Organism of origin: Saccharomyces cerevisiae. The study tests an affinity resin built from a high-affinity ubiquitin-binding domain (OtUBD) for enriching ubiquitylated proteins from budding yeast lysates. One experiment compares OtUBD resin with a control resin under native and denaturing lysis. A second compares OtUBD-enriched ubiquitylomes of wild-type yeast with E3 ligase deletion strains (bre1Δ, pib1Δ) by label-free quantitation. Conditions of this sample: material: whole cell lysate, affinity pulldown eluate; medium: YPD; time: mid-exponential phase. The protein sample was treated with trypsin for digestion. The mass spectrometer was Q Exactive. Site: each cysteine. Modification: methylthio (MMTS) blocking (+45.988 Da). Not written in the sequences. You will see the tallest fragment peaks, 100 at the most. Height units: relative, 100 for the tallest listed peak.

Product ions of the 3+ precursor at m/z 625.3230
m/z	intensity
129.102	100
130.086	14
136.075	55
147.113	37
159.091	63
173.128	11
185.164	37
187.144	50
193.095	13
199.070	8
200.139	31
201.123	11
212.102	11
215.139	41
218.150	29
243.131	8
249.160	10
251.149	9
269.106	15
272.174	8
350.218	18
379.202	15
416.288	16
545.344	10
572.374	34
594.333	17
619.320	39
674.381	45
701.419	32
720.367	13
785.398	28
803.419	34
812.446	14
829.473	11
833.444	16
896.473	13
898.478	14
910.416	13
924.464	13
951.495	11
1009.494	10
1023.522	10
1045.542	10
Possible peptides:
#1 VLHMLSENFEEEIRK, probability 99%
Chemical formula: C82H132N22O26S
Theoretical neutral mass: 1872.9404 Da
Intensity explained: 40%
Organism: Saccharomyces cerevisiae
Precursor neutral mass: 1872.947 Da
Fragment ions: 129.102 y1-18 | 130.086 y1-17 | 147.113 y1 | 185.164 a2 | 200.139 y3-17^2 | 350.218 b3 | 545.344 y4 | 594.333 b5 | 619.320 precursor-18^3 | 674.381 y5 | 803.419 y6 | 924.464 b8